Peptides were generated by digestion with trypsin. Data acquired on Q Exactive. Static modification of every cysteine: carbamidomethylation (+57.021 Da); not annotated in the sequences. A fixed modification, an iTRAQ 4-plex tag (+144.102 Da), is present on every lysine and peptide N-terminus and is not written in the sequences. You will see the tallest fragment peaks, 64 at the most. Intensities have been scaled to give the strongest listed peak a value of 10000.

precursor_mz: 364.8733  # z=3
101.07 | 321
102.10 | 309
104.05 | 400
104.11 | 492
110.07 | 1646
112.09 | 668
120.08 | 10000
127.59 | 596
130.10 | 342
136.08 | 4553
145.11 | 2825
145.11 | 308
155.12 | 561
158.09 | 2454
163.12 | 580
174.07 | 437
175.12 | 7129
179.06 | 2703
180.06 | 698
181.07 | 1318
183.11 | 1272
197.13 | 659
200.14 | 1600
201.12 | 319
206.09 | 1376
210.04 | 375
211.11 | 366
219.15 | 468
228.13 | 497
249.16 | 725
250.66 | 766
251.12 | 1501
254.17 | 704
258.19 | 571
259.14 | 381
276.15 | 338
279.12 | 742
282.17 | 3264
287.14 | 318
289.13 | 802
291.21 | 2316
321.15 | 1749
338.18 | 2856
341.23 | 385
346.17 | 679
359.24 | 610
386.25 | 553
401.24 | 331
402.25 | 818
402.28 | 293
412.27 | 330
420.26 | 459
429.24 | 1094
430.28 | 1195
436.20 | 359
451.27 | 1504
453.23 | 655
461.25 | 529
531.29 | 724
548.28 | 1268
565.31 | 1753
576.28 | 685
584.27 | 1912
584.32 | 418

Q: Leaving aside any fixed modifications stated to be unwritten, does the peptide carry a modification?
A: No.

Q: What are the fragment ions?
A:
110.07	imm H
112.09	imm R-NH3
120.08	imm F
136.08	imm Y
145.11	cleaved tag
158.09	y1-NH3+
175.12	y1+
200.14	internal NL-CO
228.13	internal NL
254.17	a1+
282.17	b1+
321.15	y2-NH3+
338.18	y2+
401.24	a2+
429.24	b2+
451.27	y3+
548.28	y4-NH3+
565.31	y4+

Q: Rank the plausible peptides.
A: {"HFVNLYR": "confident, 99%"}

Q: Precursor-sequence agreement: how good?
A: The m/z calculates to 364.8739, so the error is -1.6 ppm.

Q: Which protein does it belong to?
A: 2-oxoglutarate and iron-dependent oxygenase domain-containing protein 3 (Ogfod3, Q9D136), residues 153 to 159.